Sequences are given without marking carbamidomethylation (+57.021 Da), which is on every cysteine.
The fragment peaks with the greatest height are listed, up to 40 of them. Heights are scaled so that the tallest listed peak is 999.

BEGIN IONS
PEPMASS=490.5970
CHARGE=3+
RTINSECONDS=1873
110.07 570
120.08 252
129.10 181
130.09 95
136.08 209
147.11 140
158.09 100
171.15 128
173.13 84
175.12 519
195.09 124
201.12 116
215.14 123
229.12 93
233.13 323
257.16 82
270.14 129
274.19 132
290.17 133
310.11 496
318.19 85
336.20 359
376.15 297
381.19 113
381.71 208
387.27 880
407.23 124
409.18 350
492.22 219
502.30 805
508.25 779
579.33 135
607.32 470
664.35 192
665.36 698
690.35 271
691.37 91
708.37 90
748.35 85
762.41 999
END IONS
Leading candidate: VVHGDVTPYDLVR, almost certain
PTMs: none; Elemental formula: C66H104N18O20; Monoisotopic mass: 1468.7674 Da; Precursor mass error: +1.2 ppm; Neutral mass: 1468.769 Da
Peak labels: immonium H (110.07); immonium Y (136.08); y1-NH3 (158.09); a2 (171.15); int VT-CO (173.13); y1 (175.12); int HG (195.09); int VT (201.12); int DL (229.12); y2-NH3 (257.16); y2 (274.19); int HGD (310.11); b3-H2O (318.19); b3 (336.20); int PYD (376.15); y6^2+ (381.71); y3 (387.27); int VHGD (409.18); y4 (502.30); b5 (508.25); a6 (579.33); b6 (607.32); y5 (665.36); b7-H2O (690.35); b7 (708.37); y6 (762.41)

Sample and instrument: Experimental condition: run type: standard. The spectra were recorded with HCD fragmentation. The sample consists of synthetic peptides.